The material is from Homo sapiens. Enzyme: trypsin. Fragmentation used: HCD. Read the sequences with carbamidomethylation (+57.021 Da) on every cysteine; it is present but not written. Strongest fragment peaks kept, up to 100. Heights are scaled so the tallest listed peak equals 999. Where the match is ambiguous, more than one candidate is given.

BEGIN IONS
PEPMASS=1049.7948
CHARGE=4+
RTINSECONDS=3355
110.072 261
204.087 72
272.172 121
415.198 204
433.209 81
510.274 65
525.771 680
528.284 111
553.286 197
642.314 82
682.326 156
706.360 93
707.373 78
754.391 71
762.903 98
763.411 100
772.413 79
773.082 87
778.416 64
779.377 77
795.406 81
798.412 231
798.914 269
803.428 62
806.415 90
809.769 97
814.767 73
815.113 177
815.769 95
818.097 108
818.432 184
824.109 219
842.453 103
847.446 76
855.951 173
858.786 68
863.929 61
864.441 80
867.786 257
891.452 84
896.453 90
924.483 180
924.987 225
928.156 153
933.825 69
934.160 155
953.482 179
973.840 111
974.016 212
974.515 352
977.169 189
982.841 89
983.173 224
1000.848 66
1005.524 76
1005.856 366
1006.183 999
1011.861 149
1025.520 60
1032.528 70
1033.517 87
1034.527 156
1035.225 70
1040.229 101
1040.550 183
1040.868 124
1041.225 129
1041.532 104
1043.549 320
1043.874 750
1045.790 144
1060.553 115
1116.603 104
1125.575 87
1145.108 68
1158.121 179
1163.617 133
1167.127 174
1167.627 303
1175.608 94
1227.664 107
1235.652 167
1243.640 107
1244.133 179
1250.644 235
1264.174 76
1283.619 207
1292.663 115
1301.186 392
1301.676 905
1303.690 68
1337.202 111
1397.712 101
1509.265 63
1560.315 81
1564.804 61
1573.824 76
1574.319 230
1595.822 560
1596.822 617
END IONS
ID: GSRKWNYIYDKLSVHVTALTHMPTFSIPGTLESGHPR
Reliability: 99%
Molecular formula: C190H291N53O53S
Calculated monoisotopic mass: 4195.1426 Da
Precursor error: +1.8 ppm
Share of listed intensity explained: 56%
Protein match: Sialic acid-binding Ig-like lectin 12 (SIGLEC12, Q96PQ1)
Residues: 253-289
Protein's organism: Homo sapiens
Order not shown by the fragments: G1-I8, Y9-D10, T17-L19, P23-T24, S33-H35, P36-R37
Peak identities: 525.771 -> y10++, 1596.822 -> y15+ iso1, 1595.822 -> y15+, 1301.186 -> b22++, 974.515 -> b16++ iso1, 1167.627 -> b20++ iso1, 798.914 -> y15++ iso1, 110.072 -> imm(H), 867.786 -> b22+++, 1250.644 -> y12+, 798.412 -> y15++, 1574.319 -> b27++ iso1, 924.987 -> b15++ iso1, 983.173 -> b25+++ iso1, 824.109 -> b21+++, 974.016 -> b16++, 1283.619 -> b10+, 553.286 -> y5+, 924.483 -> b15++, 953.482 -> y9+, 1244.133 -> y23++ iso1, 1158.121 -> b20-H2O++, 1167.127 -> b20++, 855.951 -> b14++, 1235.652 -> b21++, 682.326 -> y6+, 934.160 -> b24+++ iso1, 1011.861 -> b26+++, 1163.617 -> y11+, 272.172 -> y2+, 1292.663 -> b22-NH3++, 1243.640 -> y23++, 1116.603 -> b19++, 1397.712 -> y13+, 763.411 -> b12++ iso1, 762.903 -> b12++, 706.360 -> b11++, 806.415 -> b13++, 896.453 -> y8+, 982.841 -> b25+++, 1125.575 -> y21++, 1033.517 -> y10-NH3+, 891.452 -> y25+++, 642.314 -> b10++, 795.406 -> y7+, 433.209 -> int. PTFS, 1573.824 -> b27++, 1005.524 -> b8+, 847.446 -> b14-NH3++, 754.391 -> b12-NH3++, 1032.528 -> y10-H2O+, 933.825 -> b24+++, 778.416 -> b20+++, 863.929 -> y16++, 1564.804 -> b27-H2O++